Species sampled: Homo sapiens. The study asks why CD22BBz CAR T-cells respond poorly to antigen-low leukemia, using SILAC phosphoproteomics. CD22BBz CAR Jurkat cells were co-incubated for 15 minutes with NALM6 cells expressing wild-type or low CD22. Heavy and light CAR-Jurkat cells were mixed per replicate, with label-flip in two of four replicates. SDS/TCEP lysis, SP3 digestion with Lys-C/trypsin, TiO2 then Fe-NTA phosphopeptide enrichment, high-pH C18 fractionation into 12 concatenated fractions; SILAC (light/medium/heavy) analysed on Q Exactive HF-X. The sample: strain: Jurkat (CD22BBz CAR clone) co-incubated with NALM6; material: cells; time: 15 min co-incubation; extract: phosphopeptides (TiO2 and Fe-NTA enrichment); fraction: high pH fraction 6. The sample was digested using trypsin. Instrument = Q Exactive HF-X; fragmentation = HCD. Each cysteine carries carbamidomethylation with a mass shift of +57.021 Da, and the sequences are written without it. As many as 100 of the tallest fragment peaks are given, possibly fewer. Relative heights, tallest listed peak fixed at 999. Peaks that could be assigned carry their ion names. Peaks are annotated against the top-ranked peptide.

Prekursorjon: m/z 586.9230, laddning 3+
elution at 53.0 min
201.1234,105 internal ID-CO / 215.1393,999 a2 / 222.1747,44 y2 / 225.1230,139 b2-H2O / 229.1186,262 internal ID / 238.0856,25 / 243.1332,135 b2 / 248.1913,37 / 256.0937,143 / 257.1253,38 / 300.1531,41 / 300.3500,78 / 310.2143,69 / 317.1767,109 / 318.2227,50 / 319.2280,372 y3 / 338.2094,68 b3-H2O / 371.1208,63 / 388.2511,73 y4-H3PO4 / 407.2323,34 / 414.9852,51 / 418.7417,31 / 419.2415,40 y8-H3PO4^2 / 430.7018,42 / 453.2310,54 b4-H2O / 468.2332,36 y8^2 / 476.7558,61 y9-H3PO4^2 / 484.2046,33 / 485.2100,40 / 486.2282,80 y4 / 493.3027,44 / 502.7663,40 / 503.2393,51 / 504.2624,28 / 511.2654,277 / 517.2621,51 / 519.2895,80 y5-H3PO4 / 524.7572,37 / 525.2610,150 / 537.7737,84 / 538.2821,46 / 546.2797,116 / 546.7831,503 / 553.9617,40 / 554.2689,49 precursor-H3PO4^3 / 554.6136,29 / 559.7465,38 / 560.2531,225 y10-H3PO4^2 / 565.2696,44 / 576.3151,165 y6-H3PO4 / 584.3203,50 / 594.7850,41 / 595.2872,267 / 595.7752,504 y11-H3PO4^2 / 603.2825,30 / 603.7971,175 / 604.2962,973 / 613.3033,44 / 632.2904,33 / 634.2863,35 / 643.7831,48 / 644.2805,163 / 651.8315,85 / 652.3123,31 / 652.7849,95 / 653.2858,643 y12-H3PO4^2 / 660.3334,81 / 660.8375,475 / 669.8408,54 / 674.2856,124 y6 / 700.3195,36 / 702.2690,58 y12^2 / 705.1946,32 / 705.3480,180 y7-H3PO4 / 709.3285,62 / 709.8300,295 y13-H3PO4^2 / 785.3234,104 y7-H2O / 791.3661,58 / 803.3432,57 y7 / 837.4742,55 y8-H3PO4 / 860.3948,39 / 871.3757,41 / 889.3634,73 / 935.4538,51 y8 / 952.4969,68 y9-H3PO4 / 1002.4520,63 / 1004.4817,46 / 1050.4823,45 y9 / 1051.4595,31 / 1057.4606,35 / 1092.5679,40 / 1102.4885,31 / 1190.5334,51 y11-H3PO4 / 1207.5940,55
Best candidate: EIIDAS[Phospho]DK[Label:2H(4)]EGMS[Phospho]PAK[Label:2H(4)], 99%
Modified residues: phosphorylation on S6, a SILAC label on K8, phosphorylation on S12 and a SILAC label on K15
Formula: C66H105[2H]8N17O32P2S
Calculated monoisotopic mass: 1757.7436 Da
Error: +2.0 ppm
Bonds covered: 9 of 14
Stretches of unproven order: E1-I2, D4-S6, G10-M11, A14-K15